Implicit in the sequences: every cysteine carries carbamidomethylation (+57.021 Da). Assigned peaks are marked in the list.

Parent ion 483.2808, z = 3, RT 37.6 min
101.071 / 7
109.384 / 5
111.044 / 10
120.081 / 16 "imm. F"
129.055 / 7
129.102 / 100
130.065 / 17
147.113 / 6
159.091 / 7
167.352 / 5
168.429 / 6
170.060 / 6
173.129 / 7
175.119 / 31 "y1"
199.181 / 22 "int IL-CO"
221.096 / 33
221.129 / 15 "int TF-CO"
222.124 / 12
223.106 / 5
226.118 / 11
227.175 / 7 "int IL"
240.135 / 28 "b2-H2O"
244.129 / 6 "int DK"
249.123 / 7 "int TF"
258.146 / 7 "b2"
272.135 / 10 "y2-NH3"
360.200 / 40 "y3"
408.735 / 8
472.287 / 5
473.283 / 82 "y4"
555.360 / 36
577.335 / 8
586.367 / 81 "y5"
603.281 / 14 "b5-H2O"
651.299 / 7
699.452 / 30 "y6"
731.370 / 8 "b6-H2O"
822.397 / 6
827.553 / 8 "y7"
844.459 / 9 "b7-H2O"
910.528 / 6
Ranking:
1) EKTFDKILIANR | 99%
PTMs: none; Chemical formula: C65H110N18O19; Intensity explained: 57%; Bond coverage: 7 of 11; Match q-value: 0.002; Species: Mus musculus; Order not shown by the fragments: E1-K2, T3-D5, A10-N11

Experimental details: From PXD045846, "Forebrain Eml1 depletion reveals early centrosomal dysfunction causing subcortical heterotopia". In terms of species, the sample is from Mus musculus. Sample conditions: strain: Neuro2A; material: cells; genotype: BioID-EML1 wild type; treatment: biotin; dose: 0.05 mM; extract: streptavidin pull-down of biotinylated proteins. The digestion used trypsin. Instrument used: Q Exactive. Fragmentation used: HCD.